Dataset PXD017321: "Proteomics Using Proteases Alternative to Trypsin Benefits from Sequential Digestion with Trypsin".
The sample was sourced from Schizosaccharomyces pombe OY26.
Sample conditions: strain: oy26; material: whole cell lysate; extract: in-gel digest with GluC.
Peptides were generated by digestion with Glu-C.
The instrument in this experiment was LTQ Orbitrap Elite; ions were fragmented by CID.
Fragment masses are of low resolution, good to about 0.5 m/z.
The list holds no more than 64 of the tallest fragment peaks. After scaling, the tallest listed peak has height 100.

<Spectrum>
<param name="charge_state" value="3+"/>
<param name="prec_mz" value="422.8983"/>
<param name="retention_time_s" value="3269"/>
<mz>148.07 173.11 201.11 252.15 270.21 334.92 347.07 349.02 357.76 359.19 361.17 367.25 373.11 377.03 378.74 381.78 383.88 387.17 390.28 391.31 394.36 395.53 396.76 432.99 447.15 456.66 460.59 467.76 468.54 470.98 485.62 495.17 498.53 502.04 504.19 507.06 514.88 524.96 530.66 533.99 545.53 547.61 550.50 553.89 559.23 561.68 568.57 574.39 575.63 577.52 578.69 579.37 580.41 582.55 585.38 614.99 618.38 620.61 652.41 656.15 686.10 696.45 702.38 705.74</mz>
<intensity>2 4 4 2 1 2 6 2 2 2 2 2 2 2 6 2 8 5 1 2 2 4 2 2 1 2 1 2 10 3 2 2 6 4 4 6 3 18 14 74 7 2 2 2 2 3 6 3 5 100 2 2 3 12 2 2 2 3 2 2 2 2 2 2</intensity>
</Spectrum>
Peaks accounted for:
y1 +E: 148.07
y9^2: 533.99
y10^2 +S: 577.52
b2 +IS: 201.11
y9-H2O^2: 524.96
a2: 173.11
What it could be:
* ISAMVLTKM(ox)KE - 90%
* ISAM(ox)VLTKMKE - 10%
The doubt is over which residue is modified.
PTMs: oxidation on M9
Elemental formula: C54H99N13O17S2
Calculated monoisotopic mass: 1265.6723 Da
Explained intensity: 52%
Source protein: Ribosome-associated molecular chaperone sks2 (sks2, Q10284)
Species: Schizosaccharomyces pombe